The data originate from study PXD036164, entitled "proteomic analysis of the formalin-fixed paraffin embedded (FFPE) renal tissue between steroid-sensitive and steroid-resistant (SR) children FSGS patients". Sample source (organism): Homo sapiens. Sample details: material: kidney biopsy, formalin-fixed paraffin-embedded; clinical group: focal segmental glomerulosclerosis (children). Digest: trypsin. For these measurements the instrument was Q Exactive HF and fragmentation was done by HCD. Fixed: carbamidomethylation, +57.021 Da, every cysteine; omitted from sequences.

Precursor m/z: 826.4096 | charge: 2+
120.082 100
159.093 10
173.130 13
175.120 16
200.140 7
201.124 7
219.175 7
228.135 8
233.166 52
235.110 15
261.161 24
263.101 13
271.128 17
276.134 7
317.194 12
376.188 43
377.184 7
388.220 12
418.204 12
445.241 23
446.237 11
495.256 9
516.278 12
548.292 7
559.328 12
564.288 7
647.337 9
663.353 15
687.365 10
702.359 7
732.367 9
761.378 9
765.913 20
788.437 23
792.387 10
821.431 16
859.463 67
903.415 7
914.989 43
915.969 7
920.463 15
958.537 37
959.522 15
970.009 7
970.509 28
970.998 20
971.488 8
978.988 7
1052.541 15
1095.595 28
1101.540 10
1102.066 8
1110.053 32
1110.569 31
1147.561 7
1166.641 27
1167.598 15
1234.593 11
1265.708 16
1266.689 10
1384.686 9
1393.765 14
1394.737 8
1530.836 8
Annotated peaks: 120.082 is imm F | 271.128 is b2 | 276.134 is int FAG | 388.220 is y4 | 418.204 is b3 | 445.241 is y5 | 516.278 is y6 | 663.353 is y7 | 732.367 is b6 | 792.387 is y8 | 903.415 is y9-NH3 | 920.463 is y9 | 1147.561 is y11 | 1234.593 is y12
Best hit: [Formyl]-ELFSNLQEFAGPSGK (fairly confident, 85%)
PTMs: formylation on the N-terminus | Chemical formula: C74H110N18O25 | Calculated mass: 1650.7890 Da | Bonds covered: 9 of 14 | Source protein: Thiol S-methyltransferase TMT1A (TMT1A, Q9H8H3) | Measured neutral mass: 1650.805 Da | Residues the ladder does not order: E1-L2, N5-L6, P12-K15